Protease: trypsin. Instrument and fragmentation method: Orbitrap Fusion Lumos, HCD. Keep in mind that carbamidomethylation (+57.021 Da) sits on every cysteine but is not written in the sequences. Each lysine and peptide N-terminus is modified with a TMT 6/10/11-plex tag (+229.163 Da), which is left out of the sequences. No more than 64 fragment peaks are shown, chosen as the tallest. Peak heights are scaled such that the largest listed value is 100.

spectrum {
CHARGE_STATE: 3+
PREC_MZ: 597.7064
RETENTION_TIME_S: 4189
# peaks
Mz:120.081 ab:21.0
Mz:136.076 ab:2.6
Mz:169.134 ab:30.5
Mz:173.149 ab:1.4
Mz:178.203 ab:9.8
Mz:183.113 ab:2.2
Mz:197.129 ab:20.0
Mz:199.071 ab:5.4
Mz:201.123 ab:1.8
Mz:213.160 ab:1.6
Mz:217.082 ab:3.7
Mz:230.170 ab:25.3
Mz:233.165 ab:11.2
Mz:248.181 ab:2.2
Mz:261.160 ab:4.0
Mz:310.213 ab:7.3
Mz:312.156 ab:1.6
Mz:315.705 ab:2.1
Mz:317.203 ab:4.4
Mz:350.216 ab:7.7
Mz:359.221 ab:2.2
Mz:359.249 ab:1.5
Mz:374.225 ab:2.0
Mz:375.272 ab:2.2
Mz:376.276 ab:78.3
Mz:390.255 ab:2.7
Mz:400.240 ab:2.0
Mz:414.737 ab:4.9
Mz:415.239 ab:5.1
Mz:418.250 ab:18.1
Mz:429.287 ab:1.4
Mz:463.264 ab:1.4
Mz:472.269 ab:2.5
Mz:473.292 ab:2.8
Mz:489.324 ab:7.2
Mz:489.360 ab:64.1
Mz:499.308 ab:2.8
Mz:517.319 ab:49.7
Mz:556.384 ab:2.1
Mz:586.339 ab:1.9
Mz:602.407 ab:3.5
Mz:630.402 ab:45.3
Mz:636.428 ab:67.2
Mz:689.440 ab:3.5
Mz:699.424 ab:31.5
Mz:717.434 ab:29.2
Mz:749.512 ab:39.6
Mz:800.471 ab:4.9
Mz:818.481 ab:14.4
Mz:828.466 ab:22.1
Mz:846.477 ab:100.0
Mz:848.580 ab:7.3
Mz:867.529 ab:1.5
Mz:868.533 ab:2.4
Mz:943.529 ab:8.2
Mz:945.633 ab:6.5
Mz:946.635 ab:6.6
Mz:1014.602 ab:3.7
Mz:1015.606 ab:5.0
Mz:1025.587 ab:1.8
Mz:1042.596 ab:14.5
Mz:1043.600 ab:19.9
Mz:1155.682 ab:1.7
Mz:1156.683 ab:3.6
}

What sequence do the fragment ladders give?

The precursor ion at m/z 597.7064 carries charge 3+, so its neutral mass is 1790.097 Da.

y ladder, starting at 19.018 for water plus a proton, read from the C-terminus:
y1 376.276: +357.258 = K(+229.16)
y2 489.360: +113.084 = L/I
y3 636.428: +147.068 = F
y4 749.512: +113.084 = L/I
y5 848.580: +99.068 = V
y6 945.633: +97.053 = P
Delta mass, final y ion to intact peptide (MH+): 845.47 = residues left unassigned

b-ion ladder, read starting at the N-terminus, from a single proton (1.007):
b1 317.203: +316.196 = S with the terminal +229.16
b2 418.250: +101.047 = T
b3 517.319: +99.069 = V
b4 630.402: +113.083 = L/I
b5 717.434: +87.032 = S
b6 846.477: +129.043 = E
b7 943.529: +97.052 = P
b8 1042.596: +99.067 = V
b9 1155.682: +113.086 = L/I
Beyond the last b ion, up to the whole peptide (MH+, less water): 617.41 = residues left unassigned

With a calculated mass of 1790.096 Da, STVLSEPVLFLK is the matched peptide. The ladders do not distinguish L from I.

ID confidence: 99%
Annotated peaks: imm F = 120.08, internal-PV-28 = 169.13, internal-TV-18 = 183.11, internal-PV = 197.13, internal-SE-18 = 199.07, internal-TV = 201.12, internal-VL = 213.16, internal-SE = 217.08, intact tag = 230.17, internal-LF-28 = 233.17, internal-LF = 261.16, internal-PVL = 310.21, b1 = 317.20, y1-17 = 359.25, y1 = 376.28, a2 = 390.26, b2-18 = 400.24, b2 = 418.25, a3 = 489.32, y2 = 489.36, b3-18 = 499.31, b3 = 517.32, a4 = 602.41, b4 = 630.40, y3 = 636.43, a5 = 689.44, b5-18 = 699.42, b5 = 717.43, y4 = 749.51, a6 = 818.48, b6-18 = 828.47, b6 = 846.48, y5 = 848.58, b7 = 943.53, y6 = 945.63, y6 isotope = 946.64, a8 = 1014.60, b8 = 1042.60, b9 = 1155.68